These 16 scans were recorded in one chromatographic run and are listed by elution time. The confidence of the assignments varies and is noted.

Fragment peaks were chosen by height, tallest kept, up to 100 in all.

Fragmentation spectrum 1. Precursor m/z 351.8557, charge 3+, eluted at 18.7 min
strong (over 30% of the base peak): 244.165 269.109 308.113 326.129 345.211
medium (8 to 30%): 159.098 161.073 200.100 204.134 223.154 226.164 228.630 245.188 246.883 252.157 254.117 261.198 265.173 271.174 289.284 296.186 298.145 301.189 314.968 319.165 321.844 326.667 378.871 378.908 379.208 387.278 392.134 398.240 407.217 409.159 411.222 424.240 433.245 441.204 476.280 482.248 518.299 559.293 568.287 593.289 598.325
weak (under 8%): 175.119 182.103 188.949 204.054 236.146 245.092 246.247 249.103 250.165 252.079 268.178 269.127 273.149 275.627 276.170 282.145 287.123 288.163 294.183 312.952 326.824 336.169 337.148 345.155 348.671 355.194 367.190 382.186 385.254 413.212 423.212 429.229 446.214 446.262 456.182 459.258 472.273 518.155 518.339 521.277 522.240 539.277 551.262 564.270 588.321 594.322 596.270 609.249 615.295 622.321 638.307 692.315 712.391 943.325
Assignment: GMHLQAATPK (0.95)
Molecular formula: C45H76N14O13S
Calculated mass: 1052.5437 Da
Bond coverage: 5 of 9
Neutral mass: 1052.545 Da
Cleavage: one end was not made by the enzyme
Fragment matches: 161.073 (a2+) | 244.165 (y2+) | 275.627 (b5-NH3++) | 308.113 (b3-H2O+) | 326.129 (b3+) | 345.211 (y3+) | 379.208 (int(HLQ)) | 398.240 (y4-H2O+) | 424.240 (y8-H2O++) | 433.245 (y8++) | 598.325 (y6-NH3+) | 638.307 (b6+) | 692.315 (b7-NH3+)

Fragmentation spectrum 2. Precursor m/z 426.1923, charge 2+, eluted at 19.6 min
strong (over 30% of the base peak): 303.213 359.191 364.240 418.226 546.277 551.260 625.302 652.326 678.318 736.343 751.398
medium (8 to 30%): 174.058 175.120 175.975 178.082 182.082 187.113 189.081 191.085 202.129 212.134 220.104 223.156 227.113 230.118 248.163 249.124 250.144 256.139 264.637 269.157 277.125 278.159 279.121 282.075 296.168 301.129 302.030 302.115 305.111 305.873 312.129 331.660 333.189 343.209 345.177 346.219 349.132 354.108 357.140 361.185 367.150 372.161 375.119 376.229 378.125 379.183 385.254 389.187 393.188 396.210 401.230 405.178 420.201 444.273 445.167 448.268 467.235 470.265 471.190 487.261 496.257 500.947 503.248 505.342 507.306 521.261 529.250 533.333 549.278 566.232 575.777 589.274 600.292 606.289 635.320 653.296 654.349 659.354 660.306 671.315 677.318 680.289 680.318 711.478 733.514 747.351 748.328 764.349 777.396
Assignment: SSMQGWR (0.90)
Molecular formula: C35H54N12O11S
Calculated mass: 850.3756 Da
Bond coverage: 4 of 6
Neutral mass: 850.370 Da
Cleavage: one end was not made by the enzyme
Fragment matches: 175.120 (y1+) | 529.250 (y4-NH3+) | 546.277 (y4+) | 677.318 (y5+) | 764.349 (y6+)

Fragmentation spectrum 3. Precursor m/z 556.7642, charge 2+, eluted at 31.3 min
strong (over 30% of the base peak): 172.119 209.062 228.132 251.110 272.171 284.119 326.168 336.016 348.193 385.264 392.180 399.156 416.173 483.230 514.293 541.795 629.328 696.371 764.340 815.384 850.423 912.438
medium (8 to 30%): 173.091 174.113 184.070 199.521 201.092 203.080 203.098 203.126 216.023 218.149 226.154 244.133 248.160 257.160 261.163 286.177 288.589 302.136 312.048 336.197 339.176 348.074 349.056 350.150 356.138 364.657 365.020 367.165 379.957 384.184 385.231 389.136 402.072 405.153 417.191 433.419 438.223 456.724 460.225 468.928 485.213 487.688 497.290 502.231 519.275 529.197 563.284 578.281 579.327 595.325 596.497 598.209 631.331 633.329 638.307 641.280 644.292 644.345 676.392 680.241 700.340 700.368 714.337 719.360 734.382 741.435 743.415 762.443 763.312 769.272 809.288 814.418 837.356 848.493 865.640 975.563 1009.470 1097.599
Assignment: EAPDADELPR (0.99)
Molecular formula: C46H73N13O19
Calculated mass: 1111.5146 Da
Bond coverage: 6 of 9
Neutral mass: 1111.514 Da
Cleavage: one end was not made by the enzyme
Fragment matches: 173.091 (a2+) | 272.171 (y2+) | 456.724 (y8++) | 483.230 (y9-H2O++) | 514.293 (y4+) | 629.328 (y5+) | 700.368 (y6+) | 815.384 (y7+) | 912.438 (y8+)

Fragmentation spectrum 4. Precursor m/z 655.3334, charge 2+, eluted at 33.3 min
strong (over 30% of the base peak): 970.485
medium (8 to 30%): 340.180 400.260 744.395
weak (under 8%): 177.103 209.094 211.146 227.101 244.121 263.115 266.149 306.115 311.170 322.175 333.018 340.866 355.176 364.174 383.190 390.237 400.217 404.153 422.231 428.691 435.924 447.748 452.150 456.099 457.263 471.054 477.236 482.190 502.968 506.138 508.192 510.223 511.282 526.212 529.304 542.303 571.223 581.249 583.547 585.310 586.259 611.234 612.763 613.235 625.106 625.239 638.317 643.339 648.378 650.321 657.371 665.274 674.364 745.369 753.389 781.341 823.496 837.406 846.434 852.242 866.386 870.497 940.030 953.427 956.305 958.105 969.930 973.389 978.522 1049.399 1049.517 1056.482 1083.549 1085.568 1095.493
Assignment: EPIPETNEGPVK (0.99)
Molecular formula: C57H92N14O21
Calculated mass: 1308.6561 Da
Bond coverage: 6 of 11
Neutral mass: 1308.652 Da
Cleavage: one end was not made by the enzyme
Fragment matches: 209.094 (b2-H2O+) | 211.146 (int(PI)) | 227.101 (b2+) | 322.175 (y6++) | 383.190 (int(EGPV)) | 400.260 (y4+) | 477.236 (y9-NH3++) | 511.282 (y5-H2O+) | 529.304 (y5+) | 643.339 (y6+) | 744.395 (y7+) | 970.485 (y9+) | 1083.549 (y10+)

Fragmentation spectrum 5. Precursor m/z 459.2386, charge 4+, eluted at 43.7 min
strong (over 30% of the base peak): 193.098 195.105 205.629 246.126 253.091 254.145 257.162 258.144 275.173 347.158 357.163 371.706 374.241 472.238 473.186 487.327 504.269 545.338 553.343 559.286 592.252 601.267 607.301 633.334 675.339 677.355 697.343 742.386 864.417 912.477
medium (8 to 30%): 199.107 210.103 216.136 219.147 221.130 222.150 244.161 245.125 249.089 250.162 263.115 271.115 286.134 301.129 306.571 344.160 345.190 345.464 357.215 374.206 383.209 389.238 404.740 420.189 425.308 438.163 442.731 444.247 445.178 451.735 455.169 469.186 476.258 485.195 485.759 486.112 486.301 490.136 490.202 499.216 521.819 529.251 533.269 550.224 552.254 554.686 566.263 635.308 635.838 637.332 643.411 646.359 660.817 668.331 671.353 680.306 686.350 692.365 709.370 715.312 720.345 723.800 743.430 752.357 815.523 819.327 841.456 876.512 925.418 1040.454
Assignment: HYGDKPVGMGGTFLVQK (0.80)
Neutral mass: 1832.925 Da
Fragment matches: 244.161 (y4++) | 257.162 (y2-H2O+) | 258.144 (y2-NH3+) | 275.173 (y2+) | 301.129 (b2+) | 357.215 (y3-NH3+) | 374.241 (y3+) | 455.169 (b4-H2O+) | 473.186 (b4+) | 487.327 (y4+) | 592.252 (b12-NH3++) | 601.267 (b5+) | 680.306 (b6-H2O+)

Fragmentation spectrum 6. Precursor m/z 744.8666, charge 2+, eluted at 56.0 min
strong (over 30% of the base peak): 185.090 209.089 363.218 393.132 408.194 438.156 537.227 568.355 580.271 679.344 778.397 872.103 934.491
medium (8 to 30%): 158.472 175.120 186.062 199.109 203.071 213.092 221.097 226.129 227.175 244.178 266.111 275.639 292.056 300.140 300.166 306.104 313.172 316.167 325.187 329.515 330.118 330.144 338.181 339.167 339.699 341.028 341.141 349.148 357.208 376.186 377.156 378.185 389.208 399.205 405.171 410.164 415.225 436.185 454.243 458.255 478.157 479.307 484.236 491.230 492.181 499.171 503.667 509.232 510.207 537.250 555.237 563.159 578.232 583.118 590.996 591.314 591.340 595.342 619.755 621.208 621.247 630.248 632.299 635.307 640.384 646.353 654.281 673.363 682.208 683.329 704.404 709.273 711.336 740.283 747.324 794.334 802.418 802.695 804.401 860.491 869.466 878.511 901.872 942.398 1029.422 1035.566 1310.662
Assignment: EPDNVGVVVFGNDK (0.55)
Neutral mass: 1487.719 Da
Fragment matches: 199.109 (a2+) | 209.089 (b2-H2O+) | 376.186 (y3+) | 438.156 (b4-H2O+) | 537.227 (b5-H2O+) | 555.237 (b5+) | 580.271 (y5+) | 679.344 (y6+) | 711.336 (b7+) | 778.397 (y7+) | 934.491 (y9+)

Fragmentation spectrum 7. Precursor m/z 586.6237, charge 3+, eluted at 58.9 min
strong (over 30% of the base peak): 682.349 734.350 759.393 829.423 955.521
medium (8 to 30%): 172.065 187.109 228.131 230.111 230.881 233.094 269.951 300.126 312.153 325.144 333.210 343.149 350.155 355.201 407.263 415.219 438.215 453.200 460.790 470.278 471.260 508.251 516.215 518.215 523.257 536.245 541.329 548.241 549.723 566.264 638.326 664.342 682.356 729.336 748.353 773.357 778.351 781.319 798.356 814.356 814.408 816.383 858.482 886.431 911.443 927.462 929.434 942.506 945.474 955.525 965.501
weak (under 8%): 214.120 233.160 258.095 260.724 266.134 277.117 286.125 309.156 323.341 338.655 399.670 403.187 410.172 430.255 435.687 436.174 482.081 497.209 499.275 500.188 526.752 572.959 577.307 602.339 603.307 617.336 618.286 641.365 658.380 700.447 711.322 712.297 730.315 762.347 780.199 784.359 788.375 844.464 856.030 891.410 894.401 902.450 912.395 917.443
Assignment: [+43.0058]-HQGSLYSLFPDHSVK (0.80)
Neutral mass: 1756.849 Da
Fragment matches: 333.210 (y3+) | 415.219 (y7++) | 470.278 (y4+) | 536.245 (int(PDHSV)) | 566.264 (b5+) | 664.342 (y6-H2O+) | 682.349 (y6+) | 711.322 (b6-H2O+) | 712.297 (b6-NH3+) | 729.336 (b6+) | 798.356 (b7-H2O+) | 829.423 (y7+) | 911.443 (b8-H2O+) | 929.434 (b8+) | 942.506 (y8+)

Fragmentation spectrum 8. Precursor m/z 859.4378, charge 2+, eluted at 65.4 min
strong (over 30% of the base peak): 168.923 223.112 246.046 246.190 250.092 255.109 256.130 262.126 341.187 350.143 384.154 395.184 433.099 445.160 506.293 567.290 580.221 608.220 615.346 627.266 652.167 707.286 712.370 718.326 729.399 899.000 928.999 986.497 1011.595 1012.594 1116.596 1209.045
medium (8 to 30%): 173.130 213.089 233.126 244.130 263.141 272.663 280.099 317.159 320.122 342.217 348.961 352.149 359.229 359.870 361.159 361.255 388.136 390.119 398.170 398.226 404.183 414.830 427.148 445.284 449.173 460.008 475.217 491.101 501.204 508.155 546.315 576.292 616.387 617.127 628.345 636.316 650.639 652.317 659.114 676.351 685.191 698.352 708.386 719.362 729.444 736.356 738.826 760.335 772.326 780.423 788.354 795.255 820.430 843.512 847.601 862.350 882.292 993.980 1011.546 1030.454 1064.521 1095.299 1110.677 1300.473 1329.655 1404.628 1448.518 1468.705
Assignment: YGEEEVPAGGIITGIGR (0.35)
Neutral mass: 1716.861 Da
Fragment matches: 506.293 (y11++) | 580.221 (a5+) | 608.220 (b5+) | 616.387 (y6+) | 707.286 (b6+) | 843.512 (y9+) | 1011.595 (y11+) | 1110.677 (y12+) | 1468.705 (b15-H2O+)

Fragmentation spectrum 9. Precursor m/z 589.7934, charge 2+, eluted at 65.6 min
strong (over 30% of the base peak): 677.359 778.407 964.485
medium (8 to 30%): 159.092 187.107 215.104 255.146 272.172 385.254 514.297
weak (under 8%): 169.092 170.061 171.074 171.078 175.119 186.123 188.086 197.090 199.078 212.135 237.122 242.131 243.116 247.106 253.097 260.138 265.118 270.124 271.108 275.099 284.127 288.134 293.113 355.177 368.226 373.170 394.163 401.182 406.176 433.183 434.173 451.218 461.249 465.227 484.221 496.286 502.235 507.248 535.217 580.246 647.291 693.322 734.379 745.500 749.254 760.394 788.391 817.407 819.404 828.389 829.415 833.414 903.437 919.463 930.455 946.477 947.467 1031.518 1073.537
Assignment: DVWTYELPR (0.99)
Molecular formula: C55H79N13O16
Calculated mass: 1177.5768 Da
Bond coverage: 7 of 8
Neutral mass: 1177.572 Da
Cleavage: one end was not made by the enzyme
Fragment matches: 159.092 (imm(W)) | 175.119 (y1+) | 187.107 (a2+) | 197.090 (b2-H2O+) | 215.104 (b2+) | 237.122 (int(TY-CO)) | 247.106 (int(TY-H2O)) | 255.146 (y2-NH3+) | 260.138 (int(WT-CO)) | 265.118 (int(TY)) | 270.124 (int(WT-H2O)) | 272.172 (y2+) | 288.134 (int(WT)) | 293.113 (int(YE)) | 368.226 (y3-NH3+) | 385.254 (y3+) | 394.163 (int(TYE)) | 401.182 (b3+) | 484.221 (b4-H2O+) | 496.286 (y4-H2O+) | 502.235 (b4+) | 507.248 (int(TYEL)) | 514.297 (y4+) | 677.359 (y5+) | 760.394 (y6-H2O+) | 778.407 (y6+) | 946.477 (y7-H2O+) | 947.467 (y7-NH3+) | 964.485 (y7+)

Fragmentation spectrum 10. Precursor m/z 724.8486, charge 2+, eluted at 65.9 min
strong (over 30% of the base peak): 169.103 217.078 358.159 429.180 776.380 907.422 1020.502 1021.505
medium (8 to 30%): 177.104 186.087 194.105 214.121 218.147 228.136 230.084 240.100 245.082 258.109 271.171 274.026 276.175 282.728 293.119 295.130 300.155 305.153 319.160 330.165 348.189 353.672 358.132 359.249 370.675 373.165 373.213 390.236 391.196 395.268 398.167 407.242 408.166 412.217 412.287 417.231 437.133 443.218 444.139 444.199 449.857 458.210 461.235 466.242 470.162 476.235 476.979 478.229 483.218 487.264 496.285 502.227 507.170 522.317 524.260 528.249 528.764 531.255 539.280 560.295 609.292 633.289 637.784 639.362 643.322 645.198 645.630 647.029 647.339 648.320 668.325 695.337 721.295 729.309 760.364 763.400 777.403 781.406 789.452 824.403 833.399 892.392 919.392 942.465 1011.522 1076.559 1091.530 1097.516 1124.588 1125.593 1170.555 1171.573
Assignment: DEIAIMETINN[+0.9840]GK (0.90)
Molecular formula: C60H101N15O24S
Calculated mass: 1447.6865 Da
Bond coverage: 7 of 12
Neutral mass: 1447.683 Da
Fragment matches: 217.078 (a2+) | 245.082 (b2+) | 319.160 (y3+) | 330.165 (a3+) | 358.159 (b3+) | 647.339 (y6+) | 776.380 (y7+) | 907.422 (y8+) | 1020.502 (y9+) | 1021.505 (y9+ 13C) | 1091.530 (y10+)

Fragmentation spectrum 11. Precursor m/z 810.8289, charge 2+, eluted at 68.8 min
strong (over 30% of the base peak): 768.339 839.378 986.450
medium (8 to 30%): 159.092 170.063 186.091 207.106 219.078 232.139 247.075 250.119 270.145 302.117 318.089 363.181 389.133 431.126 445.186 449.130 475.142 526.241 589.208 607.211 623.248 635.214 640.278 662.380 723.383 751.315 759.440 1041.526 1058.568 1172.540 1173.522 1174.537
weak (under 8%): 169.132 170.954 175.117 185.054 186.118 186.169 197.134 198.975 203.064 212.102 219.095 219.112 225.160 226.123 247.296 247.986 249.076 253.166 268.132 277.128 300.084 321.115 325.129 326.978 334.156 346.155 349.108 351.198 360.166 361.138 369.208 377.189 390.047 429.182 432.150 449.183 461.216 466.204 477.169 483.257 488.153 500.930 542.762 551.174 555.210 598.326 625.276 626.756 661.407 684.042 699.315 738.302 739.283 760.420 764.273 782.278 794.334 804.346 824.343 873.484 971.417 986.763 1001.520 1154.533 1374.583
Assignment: MDSDWFAQNYMGR (0.99)
Molecular formula: C70H97N19O22S2
Calculated mass: 1619.6497 Da
Bond coverage: 10 of 12
Neutral mass: 1619.643 Da
Cleavage: one end was not made by the enzyme
Fragment matches: 159.092 (imm(W)) | 175.117 (y1+) | 185.054 (int(DS-H2O)) | 203.064 (int(DS)) | 219.078 (a2+) | 219.112 (int(FA)) | 232.139 (y2+) | 247.075 (b2+) | 318.089 (int(DSD)) | 334.156 (int(WF)) | 346.155 (y3-NH3+) | 363.181 (y3+) | 431.126 (b4-H2O+) | 449.130 (b4+) | 526.241 (y4+) | 607.211 (a5+) | 623.248 (y5-NH3+) | 635.214 (b5+) | 640.278 (y5+) | 751.315 (y6-NH3+) | 764.273 (b6-H2O+) | 768.339 (y6+) | 782.278 (b6+) | 839.378 (y7+) | 986.450 (y8+) | 1172.540 (y9+) | 1374.583 (y11+)

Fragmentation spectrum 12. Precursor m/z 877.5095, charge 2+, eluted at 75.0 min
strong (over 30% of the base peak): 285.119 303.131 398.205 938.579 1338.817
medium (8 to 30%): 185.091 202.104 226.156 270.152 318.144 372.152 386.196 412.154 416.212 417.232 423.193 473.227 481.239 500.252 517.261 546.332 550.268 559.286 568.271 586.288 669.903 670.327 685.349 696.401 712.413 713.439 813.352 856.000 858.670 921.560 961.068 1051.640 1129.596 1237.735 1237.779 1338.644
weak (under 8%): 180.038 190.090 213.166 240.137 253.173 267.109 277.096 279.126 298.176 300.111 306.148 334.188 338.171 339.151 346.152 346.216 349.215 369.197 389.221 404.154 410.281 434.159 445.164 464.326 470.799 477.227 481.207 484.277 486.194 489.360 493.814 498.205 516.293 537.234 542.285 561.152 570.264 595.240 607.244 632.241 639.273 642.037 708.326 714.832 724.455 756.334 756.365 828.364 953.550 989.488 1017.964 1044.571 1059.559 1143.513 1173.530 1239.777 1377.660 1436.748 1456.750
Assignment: [+43.0058]-GTTITSVLPKPALVASR (0.40)
Neutral mass: 1753.004 Da
Fragment matches: 285.119 (b3-H2O+) | 303.131 (b3+) | 398.205 (b4-H2O+) | 416.212 (b4+) | 417.232 (int(TTIT)) | 517.261 (b5+) | 586.288 (b6-H2O+) | 669.903 (y13++) | 685.349 (b7-H2O+) | 696.401 (y7-NH3+) | 713.439 (y7+) | 921.560 (y9-NH3+) | 938.579 (y9+) | 1237.779 (y12+) | 1338.817 (y13+)

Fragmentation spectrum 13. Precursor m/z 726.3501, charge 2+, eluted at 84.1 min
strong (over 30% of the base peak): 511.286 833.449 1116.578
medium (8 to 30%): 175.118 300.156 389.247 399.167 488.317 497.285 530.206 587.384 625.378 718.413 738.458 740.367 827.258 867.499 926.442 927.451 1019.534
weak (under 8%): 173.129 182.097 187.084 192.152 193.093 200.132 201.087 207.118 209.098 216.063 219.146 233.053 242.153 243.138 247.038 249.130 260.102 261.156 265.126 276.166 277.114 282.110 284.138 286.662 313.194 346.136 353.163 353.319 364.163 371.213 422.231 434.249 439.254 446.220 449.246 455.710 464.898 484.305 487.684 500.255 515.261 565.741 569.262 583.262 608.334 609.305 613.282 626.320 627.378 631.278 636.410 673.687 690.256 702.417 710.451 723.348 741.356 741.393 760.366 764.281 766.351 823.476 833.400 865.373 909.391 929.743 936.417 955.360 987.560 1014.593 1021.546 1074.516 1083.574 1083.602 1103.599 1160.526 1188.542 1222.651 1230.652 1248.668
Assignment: DGYPWDMVVITR (0.99)
Molecular formula: C66H98N16O19S
Calculated mass: 1450.6915 Da
Bond coverage: 8 of 11
Neutral mass: 1450.686 Da
Cleavage: one end was not made by the enzyme
Fragment matches: 175.118 (y1+) | 276.166 (y2+) | 389.247 (y3+) | 399.167 (int(PWD)) | 488.317 (y4+) | 530.206 (int(PWDM)) | 587.384 (y5+) | 833.449 (y7+) | 1019.534 (y8+) | 1116.578 (y9+)

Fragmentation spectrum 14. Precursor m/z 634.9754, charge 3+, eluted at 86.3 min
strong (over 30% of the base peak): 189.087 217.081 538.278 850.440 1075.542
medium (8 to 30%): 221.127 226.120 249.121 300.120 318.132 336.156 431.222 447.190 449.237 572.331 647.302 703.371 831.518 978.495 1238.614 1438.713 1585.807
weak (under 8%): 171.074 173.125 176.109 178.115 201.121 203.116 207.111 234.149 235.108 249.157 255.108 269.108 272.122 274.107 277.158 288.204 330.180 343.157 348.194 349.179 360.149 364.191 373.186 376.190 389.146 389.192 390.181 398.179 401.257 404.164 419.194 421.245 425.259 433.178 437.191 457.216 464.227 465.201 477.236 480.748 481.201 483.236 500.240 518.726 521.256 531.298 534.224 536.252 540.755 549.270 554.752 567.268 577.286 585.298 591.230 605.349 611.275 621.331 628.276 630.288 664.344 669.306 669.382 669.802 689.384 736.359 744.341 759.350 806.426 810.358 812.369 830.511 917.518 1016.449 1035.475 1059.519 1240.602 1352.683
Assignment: SETFSLYPQFMFHLR (0.99)
Molecular formula: C90H127N21O23S
Calculated mass: 1901.9134 Da
Bond coverage: 11 of 14
Neutral mass: 1901.904 Da
Cleavage: one end was not made by the enzyme
Fragment matches: 189.087 (a2+) | 207.111 (int(FS-CO)) | 217.081 (b2+) | 226.120 (int(PQ)) | 235.108 (int(FS)) | 288.204 (y2+) | 300.120 (b3-H2O+) | 318.132 (b3+) | 330.180 (int(FSL-H2O)) | 336.156 (int(TFS)) | 348.194 (int(FSL)) | 373.186 (int(PQF)) | 425.259 (y3+) | 447.190 (b4-H2O+) | 449.237 (int(TFSL)) | 465.201 (b4+) | 534.224 (b5-H2O+) | 536.252 (int(YPQF)) | 538.278 (y8++) | 572.331 (y4+) | 647.302 (b6-H2O+) | 703.371 (y5+) | 810.358 (b7-H2O+) | 850.440 (y6+) | 978.495 (y7+) | 1035.475 (b9-H2O+) | 1075.542 (y8+) | 1238.614 (y9+) | 1438.713 (y11+) | 1585.807 (y12+)

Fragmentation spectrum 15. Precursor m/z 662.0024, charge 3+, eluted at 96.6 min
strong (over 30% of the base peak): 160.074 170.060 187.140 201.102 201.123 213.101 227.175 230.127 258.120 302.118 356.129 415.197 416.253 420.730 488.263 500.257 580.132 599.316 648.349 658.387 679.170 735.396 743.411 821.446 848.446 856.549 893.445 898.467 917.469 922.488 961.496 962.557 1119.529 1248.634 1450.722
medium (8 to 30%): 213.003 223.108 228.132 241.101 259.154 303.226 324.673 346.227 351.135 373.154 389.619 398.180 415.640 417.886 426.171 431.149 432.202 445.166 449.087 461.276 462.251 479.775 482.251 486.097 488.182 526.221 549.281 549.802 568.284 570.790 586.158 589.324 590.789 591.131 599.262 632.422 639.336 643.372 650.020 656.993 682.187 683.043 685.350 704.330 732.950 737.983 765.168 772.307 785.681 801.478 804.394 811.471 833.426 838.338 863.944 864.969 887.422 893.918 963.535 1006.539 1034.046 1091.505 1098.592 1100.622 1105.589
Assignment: WADDWLVHLISPNVYR (0.35)
Neutral mass: 1982.985 Da
Fragment matches: 230.127 (a2+) | 258.120 (b2+) | 324.673 (y5++) | 373.154 (b3+) | 488.182 (b4+) | 549.802 (y9++) | 648.349 (y5+) | 848.446 (y7+) | 863.944 (y14++) | 1098.592 (y9+)

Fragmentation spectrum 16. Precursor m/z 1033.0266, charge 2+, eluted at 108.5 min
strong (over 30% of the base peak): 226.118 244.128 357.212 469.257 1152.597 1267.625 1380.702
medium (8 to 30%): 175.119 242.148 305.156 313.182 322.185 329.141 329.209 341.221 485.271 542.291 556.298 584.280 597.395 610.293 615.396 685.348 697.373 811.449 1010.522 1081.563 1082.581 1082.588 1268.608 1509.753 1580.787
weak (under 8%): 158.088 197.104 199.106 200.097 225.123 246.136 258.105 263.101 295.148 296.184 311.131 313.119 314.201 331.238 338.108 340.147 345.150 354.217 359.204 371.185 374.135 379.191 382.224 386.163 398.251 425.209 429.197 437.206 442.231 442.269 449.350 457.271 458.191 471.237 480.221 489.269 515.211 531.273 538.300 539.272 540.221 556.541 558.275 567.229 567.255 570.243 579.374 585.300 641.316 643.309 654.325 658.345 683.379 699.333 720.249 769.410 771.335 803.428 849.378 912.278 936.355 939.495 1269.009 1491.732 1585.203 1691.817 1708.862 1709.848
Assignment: [+43.0058]-TVIQAEIDAAAELIDFFR (0.90)
Molecular formula: C93H145N23O30
Calculated mass: 2064.0528 Da
Bond coverage: 15 of 17
Neutral mass: 2064.039 Da
Fragment matches: 175.119 (y1+) | 226.118 (b2-H2O+) | 242.148 (int(IQ)) | 244.128 (b2+) | 258.105 (int(DAA)) | 263.101 (int(DF)) | 305.156 (y2-NH3+) | 311.131 (int(QAE-H2O)) | 322.185 (y2+) | 329.141 (int(QAE)) | 357.212 (b3+) | 429.197 (int(AEID)) | 442.231 (int(IQAE)) | 469.257 (y3+) | 485.271 (b4+) | 489.269 (int(LIDF)) | 538.300 (b5-H2O+) | 539.272 (b5-NH3+) | 567.255 (y4-NH3+) | 584.280 (y4+) | 685.348 (b6+) | 697.373 (y5+) | 939.495 (y7+) | 1010.522 (y8+) | 1081.563 (y9+) | 1152.597 (y10+) | 1267.625 (y11+) | 1380.702 (y12+) | 1491.732 (y13-H2O+) | 1509.753 (y13+) | 1580.787 (y14+) | 1691.817 (y15-NH3+) | 1708.862 (y15+)

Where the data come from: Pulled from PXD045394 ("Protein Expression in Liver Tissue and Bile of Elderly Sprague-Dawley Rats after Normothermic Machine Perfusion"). Taxon: Rattus norvegicus. The sample: strain: Sprague-Dawley; material: liver tissue. Proteins were proteolysed with trypsin. Instrument for these spectra: impact II.